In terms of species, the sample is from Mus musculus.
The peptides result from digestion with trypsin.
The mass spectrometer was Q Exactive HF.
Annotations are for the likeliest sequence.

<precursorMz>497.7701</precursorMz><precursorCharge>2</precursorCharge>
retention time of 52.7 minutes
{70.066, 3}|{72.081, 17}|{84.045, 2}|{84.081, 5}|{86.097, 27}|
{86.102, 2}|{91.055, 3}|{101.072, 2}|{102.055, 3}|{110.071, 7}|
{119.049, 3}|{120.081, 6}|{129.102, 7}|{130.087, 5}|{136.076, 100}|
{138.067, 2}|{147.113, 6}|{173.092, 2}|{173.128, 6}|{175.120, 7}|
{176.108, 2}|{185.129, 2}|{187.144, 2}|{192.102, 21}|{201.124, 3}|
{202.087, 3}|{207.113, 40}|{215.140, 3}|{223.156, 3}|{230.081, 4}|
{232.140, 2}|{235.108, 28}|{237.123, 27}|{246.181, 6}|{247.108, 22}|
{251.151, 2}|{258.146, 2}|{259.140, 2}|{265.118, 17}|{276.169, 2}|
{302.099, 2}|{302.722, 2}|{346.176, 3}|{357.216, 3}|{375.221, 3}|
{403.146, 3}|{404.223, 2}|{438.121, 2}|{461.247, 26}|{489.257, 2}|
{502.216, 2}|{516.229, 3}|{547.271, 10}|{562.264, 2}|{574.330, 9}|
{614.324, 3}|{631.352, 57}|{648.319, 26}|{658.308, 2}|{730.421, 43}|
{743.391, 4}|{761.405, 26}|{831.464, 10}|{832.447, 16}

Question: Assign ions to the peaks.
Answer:
| m/z | ion |
|---|---|
| 175.120 | y1+ |
| 276.169 | y2+ |
| 404.223 | y3+ |
| 461.247 | y4+ |
| 574.330 | y5+ |
| 631.352 | y6+ |
| 730.421 | y7+ |
| 831.464 | y8+ |
| 265.118 | b2+ |
| 259.140 | y2-NH3+ |
| 614.324 | y6-NH3+ |
| 247.108 | b2-H2O+ |
| 346.176 | b3-H2O+ |
| 237.123 | a2+ |
| 489.257 | parent-NH3++ |
| 173.128 | int TV-CO |
| 201.124 | int TV |
| 258.146 | int TVG |
| 72.081 | imm V |
| 84.045 | imm Q-NH3 |
| 86.097 | imm L/I |
| 101.072 | imm Q |
| 136.076 | imm Y |

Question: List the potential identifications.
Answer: YTVGLGQTR (0.99)
Likely co-fragmented peptide: YALTGDEVK, 2+, precursor 498.26. Ions: y1+ 147.113, b2+ 235.108, y2+ 246.181, y3+ 375.221, y5+ 547.271, y6+ 648.319, y7+ 761.405, y8+ 832.447